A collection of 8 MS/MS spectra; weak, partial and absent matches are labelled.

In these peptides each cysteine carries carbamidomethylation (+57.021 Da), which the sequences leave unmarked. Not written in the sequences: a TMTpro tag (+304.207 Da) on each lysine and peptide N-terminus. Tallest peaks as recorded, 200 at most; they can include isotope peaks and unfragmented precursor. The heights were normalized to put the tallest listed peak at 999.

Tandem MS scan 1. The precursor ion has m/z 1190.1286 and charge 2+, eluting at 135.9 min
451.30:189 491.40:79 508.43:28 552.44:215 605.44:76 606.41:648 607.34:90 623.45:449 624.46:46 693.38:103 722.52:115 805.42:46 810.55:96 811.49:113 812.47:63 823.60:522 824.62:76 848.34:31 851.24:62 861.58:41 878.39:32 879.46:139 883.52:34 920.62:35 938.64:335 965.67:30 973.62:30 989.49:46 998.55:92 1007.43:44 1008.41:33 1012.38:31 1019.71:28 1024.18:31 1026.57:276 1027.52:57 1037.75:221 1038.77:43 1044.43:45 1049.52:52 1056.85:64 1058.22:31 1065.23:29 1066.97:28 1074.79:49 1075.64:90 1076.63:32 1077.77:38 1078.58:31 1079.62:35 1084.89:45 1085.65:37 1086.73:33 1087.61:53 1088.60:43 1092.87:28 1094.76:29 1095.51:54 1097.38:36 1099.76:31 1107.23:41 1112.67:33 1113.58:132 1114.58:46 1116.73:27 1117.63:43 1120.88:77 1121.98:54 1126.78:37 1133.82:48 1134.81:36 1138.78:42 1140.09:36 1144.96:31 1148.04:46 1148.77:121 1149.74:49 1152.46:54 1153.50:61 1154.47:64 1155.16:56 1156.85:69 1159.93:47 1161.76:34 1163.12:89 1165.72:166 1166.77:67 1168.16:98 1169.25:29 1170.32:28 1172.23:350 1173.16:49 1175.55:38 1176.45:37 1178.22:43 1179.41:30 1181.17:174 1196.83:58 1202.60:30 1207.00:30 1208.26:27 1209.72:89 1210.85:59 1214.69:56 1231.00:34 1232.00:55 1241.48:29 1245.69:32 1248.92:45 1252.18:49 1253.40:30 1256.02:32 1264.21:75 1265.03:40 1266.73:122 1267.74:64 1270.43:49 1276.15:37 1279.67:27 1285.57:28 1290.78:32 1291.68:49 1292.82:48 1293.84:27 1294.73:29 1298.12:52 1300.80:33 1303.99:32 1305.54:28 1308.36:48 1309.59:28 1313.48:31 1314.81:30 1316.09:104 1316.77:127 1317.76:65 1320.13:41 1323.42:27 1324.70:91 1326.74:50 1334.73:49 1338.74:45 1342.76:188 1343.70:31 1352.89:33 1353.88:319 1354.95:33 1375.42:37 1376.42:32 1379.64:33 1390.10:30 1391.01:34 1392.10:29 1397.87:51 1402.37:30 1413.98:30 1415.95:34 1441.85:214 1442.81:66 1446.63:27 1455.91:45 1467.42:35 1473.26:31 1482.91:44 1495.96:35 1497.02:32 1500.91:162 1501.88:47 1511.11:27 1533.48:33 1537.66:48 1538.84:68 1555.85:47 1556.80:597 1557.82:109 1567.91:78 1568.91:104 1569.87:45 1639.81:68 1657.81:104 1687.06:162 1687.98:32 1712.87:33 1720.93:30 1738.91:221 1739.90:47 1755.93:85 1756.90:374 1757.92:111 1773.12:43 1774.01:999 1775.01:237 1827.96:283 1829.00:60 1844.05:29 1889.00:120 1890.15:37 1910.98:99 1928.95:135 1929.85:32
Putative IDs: {"GEN(deam)SWFSTQVDTVATK": "secure"}
What each peak is:
y1 451.30
b2 491.40
y2 552.44
y3-18 605.44
b3 606.41
b3 iso1 607.34
y3 623.45
y3 iso1 624.46
b4 693.38
y4 722.52
y5 823.60
y5 iso1 824.62
b5-18 861.58
b5 879.46
y6-18 920.62
y6 938.64
a6 998.55
y7-18 1019.71
b6 1026.57
b6 iso1 1027.52
y7 1037.75
y7 iso1 1038.77
b7-18 1095.51
b7 1113.58
b7 iso1 1114.58
y8-17 1148.77
y8-17 iso1 1149.74
y8 1165.72
y8 iso1 1166.77
parent-18^2 1181.17
b8 1214.69
y9 1266.73
y9 iso1 1267.74
b9-18 1324.70
b9 1342.76
b9 iso1 1343.70
y10 1353.88
y10 iso1 1354.95
b10 1441.85
b10 iso1 1442.81
y11-18 1482.91
y11 1500.91
y11 iso1 1501.88
b11-18 1538.84
b11 1556.80
b11 iso1 1557.82
b12-18 1639.81
b12 1657.81
y12 1687.06
y12 iso1 1687.98
b13-18 1738.91
y13-18 1755.93
b13 1756.90
b13 iso1 1757.92
y13 1774.01
y13 iso1 1775.01
b14 1827.96
b14 iso1 1829.00
y14 1889.00
y14 iso1 1890.15
b15-18 1910.98
b15 1928.95
b15 iso1 1929.85

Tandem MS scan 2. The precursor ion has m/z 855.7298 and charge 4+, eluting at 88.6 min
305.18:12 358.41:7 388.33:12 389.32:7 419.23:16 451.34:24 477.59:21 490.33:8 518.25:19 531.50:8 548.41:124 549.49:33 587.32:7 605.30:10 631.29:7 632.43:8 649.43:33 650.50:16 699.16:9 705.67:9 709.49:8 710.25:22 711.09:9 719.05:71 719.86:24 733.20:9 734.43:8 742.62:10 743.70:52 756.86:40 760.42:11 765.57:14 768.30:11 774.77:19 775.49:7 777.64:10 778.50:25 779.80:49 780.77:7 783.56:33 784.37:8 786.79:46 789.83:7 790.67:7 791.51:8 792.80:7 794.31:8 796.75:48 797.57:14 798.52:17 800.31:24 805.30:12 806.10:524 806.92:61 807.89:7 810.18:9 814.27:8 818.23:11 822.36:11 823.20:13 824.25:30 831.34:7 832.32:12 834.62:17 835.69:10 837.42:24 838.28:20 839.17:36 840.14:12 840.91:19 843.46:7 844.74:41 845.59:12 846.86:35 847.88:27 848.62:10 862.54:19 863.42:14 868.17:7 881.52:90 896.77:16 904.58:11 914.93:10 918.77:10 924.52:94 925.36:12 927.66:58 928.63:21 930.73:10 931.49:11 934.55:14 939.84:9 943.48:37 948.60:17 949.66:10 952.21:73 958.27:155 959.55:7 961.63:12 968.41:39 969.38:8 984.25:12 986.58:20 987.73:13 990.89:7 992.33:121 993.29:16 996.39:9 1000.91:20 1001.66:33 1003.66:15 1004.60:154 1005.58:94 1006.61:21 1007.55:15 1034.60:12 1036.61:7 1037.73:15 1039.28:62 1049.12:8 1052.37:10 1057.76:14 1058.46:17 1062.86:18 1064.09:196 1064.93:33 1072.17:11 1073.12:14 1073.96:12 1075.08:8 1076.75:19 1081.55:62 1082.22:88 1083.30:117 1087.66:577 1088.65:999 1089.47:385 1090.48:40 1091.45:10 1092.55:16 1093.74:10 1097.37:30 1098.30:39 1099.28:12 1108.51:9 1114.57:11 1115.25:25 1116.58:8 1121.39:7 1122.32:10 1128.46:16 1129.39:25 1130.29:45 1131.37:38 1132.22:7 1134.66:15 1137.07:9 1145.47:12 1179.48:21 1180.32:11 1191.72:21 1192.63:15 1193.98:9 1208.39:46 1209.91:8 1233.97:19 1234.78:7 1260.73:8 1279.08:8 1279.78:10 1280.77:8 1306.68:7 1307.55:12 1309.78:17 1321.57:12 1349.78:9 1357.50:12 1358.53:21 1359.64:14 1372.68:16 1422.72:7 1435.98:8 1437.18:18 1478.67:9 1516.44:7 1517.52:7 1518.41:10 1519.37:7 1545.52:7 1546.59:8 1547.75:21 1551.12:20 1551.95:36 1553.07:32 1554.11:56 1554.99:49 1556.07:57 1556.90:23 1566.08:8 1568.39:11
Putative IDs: {"NVSQESLETKEEKPEETPK as its M+1 isotope": "probable", "NVSQ(deam)ESLETKEEKPEETPK": "outside chance"}
What each peak is for the first candidate:
y1 451.34
y2 548.41
y2 iso1 549.49
y3 649.43
y3 iso1 650.50
y7^2 719.05
y4 778.50
y8^2 783.56
b13^3 806.10
b15^3 881.52
b16^3 924.52
b11^2 927.66
b17^3 958.27
b12^2 992.33
y6 1004.60
y6 iso1 1005.58
y10^2 1064.09
b8 1191.72
b8 iso1 1192.63
b13^2 1208.39

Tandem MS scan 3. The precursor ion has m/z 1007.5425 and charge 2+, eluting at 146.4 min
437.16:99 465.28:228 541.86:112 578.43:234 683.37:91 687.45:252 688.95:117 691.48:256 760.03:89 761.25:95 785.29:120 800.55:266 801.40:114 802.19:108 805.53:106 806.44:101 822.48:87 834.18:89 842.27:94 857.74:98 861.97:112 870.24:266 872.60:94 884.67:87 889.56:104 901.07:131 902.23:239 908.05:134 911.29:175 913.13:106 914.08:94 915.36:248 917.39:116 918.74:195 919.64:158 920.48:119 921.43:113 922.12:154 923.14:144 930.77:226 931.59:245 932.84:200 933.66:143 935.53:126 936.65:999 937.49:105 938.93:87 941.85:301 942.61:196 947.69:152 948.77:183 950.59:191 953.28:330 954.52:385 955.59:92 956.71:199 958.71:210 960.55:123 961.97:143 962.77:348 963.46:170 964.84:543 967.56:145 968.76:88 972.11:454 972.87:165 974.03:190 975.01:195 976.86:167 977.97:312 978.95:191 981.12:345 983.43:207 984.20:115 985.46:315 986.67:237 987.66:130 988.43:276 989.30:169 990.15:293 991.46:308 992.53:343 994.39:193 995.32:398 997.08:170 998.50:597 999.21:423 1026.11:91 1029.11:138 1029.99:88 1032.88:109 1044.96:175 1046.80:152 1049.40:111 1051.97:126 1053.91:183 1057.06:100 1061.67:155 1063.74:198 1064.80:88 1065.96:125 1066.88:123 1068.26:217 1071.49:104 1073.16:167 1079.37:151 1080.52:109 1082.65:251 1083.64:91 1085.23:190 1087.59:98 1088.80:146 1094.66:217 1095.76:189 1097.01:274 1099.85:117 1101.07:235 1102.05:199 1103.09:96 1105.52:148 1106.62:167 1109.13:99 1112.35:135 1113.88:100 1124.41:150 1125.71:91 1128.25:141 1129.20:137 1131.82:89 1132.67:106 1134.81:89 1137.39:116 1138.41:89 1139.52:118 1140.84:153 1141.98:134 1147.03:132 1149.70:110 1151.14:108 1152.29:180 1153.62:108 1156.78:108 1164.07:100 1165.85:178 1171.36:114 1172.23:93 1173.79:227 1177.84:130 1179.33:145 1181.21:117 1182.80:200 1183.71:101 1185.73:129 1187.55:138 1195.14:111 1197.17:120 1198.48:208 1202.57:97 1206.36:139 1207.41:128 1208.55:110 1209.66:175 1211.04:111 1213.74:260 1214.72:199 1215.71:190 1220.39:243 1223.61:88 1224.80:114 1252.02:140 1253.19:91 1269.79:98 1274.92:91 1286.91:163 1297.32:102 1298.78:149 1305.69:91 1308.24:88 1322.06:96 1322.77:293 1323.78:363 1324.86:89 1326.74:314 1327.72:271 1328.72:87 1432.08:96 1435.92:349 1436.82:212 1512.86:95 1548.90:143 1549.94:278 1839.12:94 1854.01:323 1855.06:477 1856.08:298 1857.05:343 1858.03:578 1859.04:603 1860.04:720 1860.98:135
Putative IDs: {"CLLNNYMIWNLVR as its M+1 isotope": "favoured"}
What each peak is:
a1 437.16
b1 465.28
b2 578.43
y5 687.45
b3 691.48
y6 800.55
y6 iso1 801.40
b4 805.53
y7 931.59
parent-18^2 998.50
b6 1082.65
b6 iso1 1083.64
y8 1094.66
y8 iso1 1095.76
b7 1213.74
b7 iso1 1214.72
y10 1322.77
b8 1326.74
b8 iso1 1327.72
y11 1435.92
y11 iso1 1436.82
b9 1512.86
y12 1548.90

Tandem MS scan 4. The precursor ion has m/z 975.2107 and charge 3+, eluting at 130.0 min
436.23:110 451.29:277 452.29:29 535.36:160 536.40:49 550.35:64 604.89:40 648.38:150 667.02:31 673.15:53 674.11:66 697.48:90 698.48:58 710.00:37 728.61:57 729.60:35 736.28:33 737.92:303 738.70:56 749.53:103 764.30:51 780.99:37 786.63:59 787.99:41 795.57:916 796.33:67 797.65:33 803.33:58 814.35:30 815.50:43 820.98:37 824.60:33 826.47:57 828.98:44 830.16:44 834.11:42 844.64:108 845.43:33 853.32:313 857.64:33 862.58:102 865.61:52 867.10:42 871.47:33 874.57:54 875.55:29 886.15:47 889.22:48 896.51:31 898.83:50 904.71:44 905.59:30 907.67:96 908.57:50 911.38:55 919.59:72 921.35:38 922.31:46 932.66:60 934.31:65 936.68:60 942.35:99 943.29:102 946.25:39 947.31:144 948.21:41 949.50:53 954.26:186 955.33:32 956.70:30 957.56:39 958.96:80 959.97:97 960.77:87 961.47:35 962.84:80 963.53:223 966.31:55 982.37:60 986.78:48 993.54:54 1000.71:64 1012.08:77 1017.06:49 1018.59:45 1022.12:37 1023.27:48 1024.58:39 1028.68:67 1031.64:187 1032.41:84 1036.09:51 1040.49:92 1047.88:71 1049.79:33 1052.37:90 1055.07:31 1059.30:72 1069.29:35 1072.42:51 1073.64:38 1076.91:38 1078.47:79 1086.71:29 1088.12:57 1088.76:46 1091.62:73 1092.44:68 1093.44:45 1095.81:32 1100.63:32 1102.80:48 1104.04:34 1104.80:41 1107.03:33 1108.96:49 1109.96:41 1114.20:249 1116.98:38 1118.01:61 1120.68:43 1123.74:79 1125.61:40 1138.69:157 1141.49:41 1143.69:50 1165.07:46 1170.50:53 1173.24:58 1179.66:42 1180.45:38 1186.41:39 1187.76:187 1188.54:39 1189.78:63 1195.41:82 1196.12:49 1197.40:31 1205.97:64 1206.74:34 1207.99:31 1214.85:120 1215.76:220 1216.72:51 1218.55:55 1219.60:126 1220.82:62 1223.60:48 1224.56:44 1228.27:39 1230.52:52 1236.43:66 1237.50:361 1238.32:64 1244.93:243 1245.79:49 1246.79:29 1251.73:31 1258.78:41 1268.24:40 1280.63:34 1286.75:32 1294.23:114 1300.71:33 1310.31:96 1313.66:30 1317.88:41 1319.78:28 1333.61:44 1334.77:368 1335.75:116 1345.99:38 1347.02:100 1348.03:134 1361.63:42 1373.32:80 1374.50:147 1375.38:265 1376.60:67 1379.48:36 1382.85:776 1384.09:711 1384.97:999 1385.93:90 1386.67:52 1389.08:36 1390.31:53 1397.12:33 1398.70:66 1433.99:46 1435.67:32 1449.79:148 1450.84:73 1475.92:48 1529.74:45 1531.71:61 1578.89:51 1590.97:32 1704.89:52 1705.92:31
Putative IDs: {"MVLTLTQQN(deam)DESKEFVK": "secure"}
What each peak is:
b1 436.23
y1 451.29
y1 iso1 452.29
b2 535.36
b2 iso1 536.40
y2 550.35
b3 648.38
y3 697.48
y7^2 737.92
b4 749.53
y8^2 795.57
y4 826.47
y9^2 853.32
b5 862.58
b6 963.53
y12^2 1031.64
b13-18^2 1040.49
b7 1091.62
b14^2 1114.20
y14^2 1138.69
b15^2 1187.76
y15^2 1195.41
b8 1219.60
b16^2 1237.50
y16^2 1244.93
y5 1258.78
b9 1334.77
b9 iso1 1335.75
b10 1449.79
b10 iso1 1450.84
y9 1704.89
y9 iso1 1705.92

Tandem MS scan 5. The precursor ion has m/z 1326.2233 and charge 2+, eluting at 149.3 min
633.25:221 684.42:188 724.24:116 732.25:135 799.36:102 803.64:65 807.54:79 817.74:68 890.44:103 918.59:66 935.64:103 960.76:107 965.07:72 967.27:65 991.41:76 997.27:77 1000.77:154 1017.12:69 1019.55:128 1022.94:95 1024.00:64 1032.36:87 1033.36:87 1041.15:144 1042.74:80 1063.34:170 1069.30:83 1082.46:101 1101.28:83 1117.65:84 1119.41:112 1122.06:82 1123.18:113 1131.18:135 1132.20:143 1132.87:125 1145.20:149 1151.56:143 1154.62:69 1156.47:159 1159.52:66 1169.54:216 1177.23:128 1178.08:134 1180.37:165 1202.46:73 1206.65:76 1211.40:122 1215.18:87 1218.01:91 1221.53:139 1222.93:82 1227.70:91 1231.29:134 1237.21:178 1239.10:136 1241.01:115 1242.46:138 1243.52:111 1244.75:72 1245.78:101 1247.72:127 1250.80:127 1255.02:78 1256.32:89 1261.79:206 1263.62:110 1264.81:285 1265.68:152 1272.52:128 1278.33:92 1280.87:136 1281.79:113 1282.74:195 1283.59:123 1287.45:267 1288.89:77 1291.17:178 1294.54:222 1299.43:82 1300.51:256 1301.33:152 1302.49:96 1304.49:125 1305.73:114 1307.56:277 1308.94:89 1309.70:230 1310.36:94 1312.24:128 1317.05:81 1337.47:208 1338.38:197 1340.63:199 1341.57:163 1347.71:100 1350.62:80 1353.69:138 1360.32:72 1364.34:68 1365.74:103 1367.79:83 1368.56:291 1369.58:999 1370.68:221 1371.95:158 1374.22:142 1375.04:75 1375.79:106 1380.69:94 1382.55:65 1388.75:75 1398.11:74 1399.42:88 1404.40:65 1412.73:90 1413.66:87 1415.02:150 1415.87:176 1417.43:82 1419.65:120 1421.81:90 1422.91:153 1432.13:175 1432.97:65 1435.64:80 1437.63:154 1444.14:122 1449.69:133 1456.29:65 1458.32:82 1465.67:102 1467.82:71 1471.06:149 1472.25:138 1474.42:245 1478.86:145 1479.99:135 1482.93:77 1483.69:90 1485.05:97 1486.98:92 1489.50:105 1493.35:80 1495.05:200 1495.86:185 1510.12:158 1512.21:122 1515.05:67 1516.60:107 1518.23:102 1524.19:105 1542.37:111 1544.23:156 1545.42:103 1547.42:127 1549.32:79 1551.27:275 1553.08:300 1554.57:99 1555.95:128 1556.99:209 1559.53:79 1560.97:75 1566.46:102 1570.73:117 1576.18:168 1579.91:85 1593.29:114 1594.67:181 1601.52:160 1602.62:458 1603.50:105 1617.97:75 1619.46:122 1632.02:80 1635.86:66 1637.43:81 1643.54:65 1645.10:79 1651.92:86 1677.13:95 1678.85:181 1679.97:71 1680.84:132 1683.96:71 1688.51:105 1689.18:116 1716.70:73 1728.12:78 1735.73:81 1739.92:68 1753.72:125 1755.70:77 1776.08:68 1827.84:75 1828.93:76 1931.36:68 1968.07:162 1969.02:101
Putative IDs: {"LFLEQFSIPTCVLN(deam)GELPLR": "uncertain"}
What each peak is:
y6 684.42
y7 799.36
b4 807.54
b5-17 918.59
b5 935.64
b6 1082.46
b7-18 1151.56
y10-17 1154.62
b7 1169.54
y11 1272.52
b8 1282.74
b8 iso1 1283.59
y12 1369.58
y12 iso1 1370.68
y13 1482.93
b12 1739.92
y16-17 1827.84
y16-17 iso1 1828.93
b14 1968.07
b14 iso1 1969.02

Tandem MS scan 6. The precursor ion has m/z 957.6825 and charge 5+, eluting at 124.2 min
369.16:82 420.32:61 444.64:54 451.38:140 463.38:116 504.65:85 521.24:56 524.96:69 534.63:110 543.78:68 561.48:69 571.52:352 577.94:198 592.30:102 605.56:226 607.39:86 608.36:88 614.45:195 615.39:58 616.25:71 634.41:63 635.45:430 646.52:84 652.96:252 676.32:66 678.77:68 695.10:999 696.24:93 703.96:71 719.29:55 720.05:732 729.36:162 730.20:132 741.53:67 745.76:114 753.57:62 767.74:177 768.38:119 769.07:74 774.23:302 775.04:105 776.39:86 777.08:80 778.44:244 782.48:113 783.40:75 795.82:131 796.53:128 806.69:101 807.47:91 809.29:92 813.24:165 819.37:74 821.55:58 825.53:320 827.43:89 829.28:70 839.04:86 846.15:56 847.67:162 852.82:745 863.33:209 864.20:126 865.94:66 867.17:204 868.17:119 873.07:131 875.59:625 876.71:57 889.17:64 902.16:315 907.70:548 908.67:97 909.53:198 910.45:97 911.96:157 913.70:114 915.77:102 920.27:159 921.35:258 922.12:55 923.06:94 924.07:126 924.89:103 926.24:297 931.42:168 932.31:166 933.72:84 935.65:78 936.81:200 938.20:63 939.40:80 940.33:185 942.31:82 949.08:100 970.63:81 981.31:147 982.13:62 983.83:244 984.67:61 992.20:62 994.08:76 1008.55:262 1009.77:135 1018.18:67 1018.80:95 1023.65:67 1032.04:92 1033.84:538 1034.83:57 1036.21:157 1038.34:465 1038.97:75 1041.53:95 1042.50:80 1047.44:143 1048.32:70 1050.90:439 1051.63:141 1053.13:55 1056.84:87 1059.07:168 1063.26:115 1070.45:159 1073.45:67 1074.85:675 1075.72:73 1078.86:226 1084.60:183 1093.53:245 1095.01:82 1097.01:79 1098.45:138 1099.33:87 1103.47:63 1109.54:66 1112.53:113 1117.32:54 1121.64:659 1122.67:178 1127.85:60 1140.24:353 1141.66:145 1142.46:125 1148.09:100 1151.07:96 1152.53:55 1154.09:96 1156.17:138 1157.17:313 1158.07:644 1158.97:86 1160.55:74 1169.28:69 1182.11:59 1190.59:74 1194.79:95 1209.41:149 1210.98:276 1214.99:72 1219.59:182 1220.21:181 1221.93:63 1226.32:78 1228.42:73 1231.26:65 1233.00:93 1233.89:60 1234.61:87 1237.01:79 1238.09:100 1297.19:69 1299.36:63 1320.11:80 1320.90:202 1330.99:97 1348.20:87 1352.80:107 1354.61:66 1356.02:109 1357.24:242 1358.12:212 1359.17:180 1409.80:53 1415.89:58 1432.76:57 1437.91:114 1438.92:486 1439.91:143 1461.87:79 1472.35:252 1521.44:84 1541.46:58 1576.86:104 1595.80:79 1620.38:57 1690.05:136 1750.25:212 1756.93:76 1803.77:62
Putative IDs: {"KSPYGPPPTGLFDDDDGDDDDDFFSAPHSKPSK as its M+1 isotope": "secure"}
What each peak is:
y1 451.38
b5^2 571.52
y3 635.45
y7^2 695.10
y9^2 774.23
y17^3 825.53
b11^2 852.82
y19^3 902.16
b12^2 926.24
b13^2 983.83
b4 1084.60
b5 1141.66
b16^2 1156.17
b20^2 1357.24
y20^2 1409.80
b8 1432.76
b22^2 1472.35

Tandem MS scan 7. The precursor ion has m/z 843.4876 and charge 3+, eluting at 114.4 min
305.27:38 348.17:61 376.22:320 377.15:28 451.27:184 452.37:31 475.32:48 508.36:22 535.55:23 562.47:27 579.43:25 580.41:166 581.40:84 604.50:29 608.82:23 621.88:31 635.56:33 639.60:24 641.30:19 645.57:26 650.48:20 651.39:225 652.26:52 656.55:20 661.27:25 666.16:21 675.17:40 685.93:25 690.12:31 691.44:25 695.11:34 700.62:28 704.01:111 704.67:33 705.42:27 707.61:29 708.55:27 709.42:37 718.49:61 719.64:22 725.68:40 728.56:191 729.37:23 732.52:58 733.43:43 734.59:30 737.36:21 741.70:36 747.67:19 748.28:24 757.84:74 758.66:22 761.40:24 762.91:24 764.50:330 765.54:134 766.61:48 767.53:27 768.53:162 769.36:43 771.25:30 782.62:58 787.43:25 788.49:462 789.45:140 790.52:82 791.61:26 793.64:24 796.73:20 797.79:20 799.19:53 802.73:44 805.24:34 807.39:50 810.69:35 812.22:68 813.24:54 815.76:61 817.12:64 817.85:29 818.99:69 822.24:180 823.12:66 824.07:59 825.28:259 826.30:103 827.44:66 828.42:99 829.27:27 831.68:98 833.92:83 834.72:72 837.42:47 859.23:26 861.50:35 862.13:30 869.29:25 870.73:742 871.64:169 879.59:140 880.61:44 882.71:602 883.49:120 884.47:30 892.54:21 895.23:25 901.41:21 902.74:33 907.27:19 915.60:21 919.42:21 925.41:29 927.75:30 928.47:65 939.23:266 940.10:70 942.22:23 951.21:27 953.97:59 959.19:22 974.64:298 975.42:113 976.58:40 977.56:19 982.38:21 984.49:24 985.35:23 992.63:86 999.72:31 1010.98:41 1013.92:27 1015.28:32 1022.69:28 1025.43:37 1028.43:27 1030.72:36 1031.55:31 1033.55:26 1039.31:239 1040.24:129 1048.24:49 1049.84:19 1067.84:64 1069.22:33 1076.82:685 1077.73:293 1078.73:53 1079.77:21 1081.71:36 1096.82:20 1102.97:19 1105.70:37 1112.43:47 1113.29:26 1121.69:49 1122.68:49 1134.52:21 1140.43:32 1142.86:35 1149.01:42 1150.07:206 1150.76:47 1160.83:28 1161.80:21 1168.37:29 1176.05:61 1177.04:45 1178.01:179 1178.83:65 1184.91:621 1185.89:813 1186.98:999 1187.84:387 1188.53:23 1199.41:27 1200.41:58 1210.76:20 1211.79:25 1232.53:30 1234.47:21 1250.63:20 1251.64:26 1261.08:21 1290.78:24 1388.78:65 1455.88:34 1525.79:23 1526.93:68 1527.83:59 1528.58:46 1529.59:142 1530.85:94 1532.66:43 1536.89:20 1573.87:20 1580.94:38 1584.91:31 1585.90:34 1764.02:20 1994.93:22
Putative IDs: {"APSIDGKEELDLAEK as its M+1 isotope": "secure"}
What each peak is:
b1 376.22
b1 iso1 377.15
y1 451.27
y1 iso1 452.37
y2 580.41
y2 iso1 581.40
y3 651.39
y3 iso1 652.26
b8^2 704.01
y4 764.50
y4 iso1 765.54
b9^2 768.53
b5 788.49
b5 iso1 789.45
b10^2 825.28
b6-17 828.42
b6-17 iso1 829.27
y10^2 870.73
y5 879.59
y5 iso1 880.61
b11^2 882.71
b12^2 939.23
b13^2 or y6-18 974.64
y6 992.63
b14^2 1039.31
y14^2 1076.82
y7 1121.69
y8 1250.63
b11 1764.02

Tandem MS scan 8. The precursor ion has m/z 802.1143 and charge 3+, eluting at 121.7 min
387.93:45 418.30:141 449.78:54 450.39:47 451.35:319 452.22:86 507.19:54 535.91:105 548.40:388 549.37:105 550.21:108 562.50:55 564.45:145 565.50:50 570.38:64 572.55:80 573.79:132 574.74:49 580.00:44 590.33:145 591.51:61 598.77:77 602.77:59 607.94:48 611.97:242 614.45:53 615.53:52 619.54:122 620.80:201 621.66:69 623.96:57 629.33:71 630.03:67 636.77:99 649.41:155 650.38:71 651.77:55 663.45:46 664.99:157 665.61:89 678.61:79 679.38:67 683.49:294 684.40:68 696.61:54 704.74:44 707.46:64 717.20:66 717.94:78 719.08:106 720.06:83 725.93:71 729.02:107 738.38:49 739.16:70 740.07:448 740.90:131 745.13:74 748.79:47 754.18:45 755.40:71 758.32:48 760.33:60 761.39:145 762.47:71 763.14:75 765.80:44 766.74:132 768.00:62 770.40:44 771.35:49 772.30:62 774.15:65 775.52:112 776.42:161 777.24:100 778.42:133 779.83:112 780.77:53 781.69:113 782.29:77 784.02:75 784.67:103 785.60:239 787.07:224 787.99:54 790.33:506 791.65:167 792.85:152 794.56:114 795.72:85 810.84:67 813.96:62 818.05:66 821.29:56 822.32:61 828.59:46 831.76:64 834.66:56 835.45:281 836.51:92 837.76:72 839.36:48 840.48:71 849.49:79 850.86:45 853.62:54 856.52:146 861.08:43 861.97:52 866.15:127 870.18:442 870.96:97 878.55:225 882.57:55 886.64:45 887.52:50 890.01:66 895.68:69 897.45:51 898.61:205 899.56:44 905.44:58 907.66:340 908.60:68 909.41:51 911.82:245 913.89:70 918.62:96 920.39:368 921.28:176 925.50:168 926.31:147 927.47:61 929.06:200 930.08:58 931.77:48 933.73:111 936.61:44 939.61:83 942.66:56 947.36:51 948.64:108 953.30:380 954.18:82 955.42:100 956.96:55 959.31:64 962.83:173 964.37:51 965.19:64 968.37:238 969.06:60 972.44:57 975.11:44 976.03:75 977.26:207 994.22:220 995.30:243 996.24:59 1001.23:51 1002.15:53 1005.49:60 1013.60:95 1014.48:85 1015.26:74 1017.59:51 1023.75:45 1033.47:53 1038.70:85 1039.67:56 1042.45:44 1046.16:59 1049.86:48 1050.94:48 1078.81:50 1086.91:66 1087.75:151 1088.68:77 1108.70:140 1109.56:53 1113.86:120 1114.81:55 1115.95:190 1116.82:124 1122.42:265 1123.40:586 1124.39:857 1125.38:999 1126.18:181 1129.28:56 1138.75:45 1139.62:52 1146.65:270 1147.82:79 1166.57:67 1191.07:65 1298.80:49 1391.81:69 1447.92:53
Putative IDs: {"IPVFHN(deam)GSTPTLGETPK": "probable"}
What each peak is:
b1 418.30
y1 451.35
y1 iso1 452.22
b7^2 535.91
y2 548.40
y2 iso1 549.37
y8^2 573.79
b3 614.45
y3 649.41
y3 iso1 650.38
b11^2 729.02
y4 778.42
b12^2 785.60
y5 835.45
y5 iso1 836.51
b14^2 878.55
b5 898.61
b5 iso1 899.56
b15^2 929.06
y6 948.64
y16^2 994.22
b6 1013.60
y8 1146.65
y8 iso1 1147.82
y11 1391.81

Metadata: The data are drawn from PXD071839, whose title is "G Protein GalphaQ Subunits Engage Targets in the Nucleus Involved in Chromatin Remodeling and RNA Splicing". The sample was prepared from Homo sapiens. Conditions of this sample: strain: HEK293A; material: cells; extract: streptavidin pulldown of biotinylated proteins; multiplexed conditions: Galphaq(Q209L)-TurboID, Galphaq(wild type)-TurboID, TurboID-CaaX control. Protease for the digest: trypsin. The fragmentation method was CID, and the measurements were made on Orbitrap Fusion. MS2 resolution: low (0.5 m/z tolerance).